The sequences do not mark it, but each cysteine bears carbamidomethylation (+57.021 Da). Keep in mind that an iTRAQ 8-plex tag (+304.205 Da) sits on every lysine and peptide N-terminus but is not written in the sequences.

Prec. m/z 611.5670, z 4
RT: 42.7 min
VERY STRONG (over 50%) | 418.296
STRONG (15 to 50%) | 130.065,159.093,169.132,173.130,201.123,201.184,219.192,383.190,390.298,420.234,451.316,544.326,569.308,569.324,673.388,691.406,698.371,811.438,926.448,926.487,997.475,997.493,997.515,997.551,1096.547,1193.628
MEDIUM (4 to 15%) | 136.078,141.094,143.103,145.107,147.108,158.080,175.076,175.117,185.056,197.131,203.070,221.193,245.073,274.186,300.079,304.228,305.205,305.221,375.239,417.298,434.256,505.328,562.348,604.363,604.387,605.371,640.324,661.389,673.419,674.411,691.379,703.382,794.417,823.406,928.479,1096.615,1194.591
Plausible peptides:
1. LWSLDSDEPVADIEGHTVR	90%
Modifications: only the fixed ones | Molecular formula: C100[13C]7H167N28[15N]O36 | Monoisotopic mass: 2442.2334 Da | Precursor mass error: +2.3 ppm | Intensity explained: 40% | Cleavages seen: 12 of 18 | Protein match: Pre-mRNA splicing tri-snRNP complex factor PRPF4 (PRPF4, A0ABI7XRI9) | Taxon: Felis catus | Stretches of unproven order: L4-E8, P9-V10, G15-H16
Marked peaks: y1 175.117; y2 274.186; y3 375.239; y5 569.308; y6 698.371; y7 811.438; y8 926.487; y9 997.515; y11 1193.628; b1 418.296; b2 604.387; b3 691.406; y7-NH3 794.417; b3-H2O 673.388; a1 390.298; int. PVAD 383.190; imm W 159.093

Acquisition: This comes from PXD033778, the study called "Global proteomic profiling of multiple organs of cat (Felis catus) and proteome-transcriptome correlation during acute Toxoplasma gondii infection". Origin (species): Felis catus. Recorded for this sample: time: 7 days post-infection. Proteins were proteolysed with trypsin. Instrument: TripleTOF 5600.